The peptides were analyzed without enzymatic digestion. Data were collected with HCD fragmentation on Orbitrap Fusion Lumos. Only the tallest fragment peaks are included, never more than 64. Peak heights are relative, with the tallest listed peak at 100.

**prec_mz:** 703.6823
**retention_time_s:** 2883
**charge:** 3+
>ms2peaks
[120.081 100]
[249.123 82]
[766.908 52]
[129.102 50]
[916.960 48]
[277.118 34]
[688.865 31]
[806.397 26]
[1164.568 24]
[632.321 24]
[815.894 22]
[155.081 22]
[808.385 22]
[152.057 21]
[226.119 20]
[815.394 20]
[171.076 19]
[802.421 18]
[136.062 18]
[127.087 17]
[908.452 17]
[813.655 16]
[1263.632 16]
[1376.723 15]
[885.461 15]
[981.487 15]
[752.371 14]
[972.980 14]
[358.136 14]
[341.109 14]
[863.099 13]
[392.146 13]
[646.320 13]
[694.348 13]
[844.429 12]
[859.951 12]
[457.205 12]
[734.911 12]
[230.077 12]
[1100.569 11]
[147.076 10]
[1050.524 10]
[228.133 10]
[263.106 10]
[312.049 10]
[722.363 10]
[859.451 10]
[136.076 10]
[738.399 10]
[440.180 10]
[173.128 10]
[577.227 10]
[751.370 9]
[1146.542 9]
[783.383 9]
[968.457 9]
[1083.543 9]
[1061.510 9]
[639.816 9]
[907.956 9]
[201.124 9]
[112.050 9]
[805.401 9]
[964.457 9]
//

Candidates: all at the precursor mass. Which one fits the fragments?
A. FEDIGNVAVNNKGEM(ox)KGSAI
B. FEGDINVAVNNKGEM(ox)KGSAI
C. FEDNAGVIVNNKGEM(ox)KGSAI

C
Matched b and y fragment ions: 11 for A, 9 for B and 17 for C.

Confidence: confident
Peak labels:
120.081  immonium F
228.133  int AGV
230.077  int DN
249.123  a2
277.118  b2
358.136  int DNAG
392.146  b3
577.227  b5
632.321  y12^2
688.865  y13^2
734.911  y15-CH4SO^2
738.399  y14^2
751.370  y7
766.908  y15^2
802.421  y16^2
808.385  y8
859.451  y17^2
859.951  y17^2 13C
907.956  y18-H2O^2
908.452  y18-NH3^2
916.960  y18^2
972.980  y19-NH3^2
981.487  y19^2
1050.524  y10
1100.569  y11-CH4SO
1146.542  y11-H2O
1164.568  y11
1263.632  y12
1376.723  y13